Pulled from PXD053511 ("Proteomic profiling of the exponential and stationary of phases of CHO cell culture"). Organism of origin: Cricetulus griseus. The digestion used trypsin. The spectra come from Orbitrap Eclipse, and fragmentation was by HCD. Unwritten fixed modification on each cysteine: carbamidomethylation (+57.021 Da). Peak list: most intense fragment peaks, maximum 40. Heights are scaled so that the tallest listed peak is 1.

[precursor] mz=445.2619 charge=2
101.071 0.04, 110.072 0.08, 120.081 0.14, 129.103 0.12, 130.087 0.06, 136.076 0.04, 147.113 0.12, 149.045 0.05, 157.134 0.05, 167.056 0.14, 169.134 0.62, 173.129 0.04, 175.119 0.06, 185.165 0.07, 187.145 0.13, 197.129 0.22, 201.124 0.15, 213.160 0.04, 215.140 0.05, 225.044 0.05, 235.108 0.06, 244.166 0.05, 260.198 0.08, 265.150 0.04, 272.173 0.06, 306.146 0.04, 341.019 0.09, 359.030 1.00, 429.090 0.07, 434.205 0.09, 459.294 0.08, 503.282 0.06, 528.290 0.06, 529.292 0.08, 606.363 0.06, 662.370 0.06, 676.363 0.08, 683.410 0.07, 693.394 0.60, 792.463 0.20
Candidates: {"PVSFAQLK": "99%"}
Modifications: none
Bonds covered: 6 of 7
Measured neutral mass: 888.509 Da
Assignments: {"imm Q": 101.07, "imm F": 120.08, "y1-H2O": 129.10, "y1-NH3": 130.09, "y1": 147.11, "a2": 169.13, "b2": 197.13, "internal-SF": 235.11, "y2": 260.20, "internal-SFA": 306.15, "internal-SFAQ": 434.21, "y4": 459.29, "y5": 606.36, "y6-NH3": 676.36, "y6": 693.39, "y7": 792.46}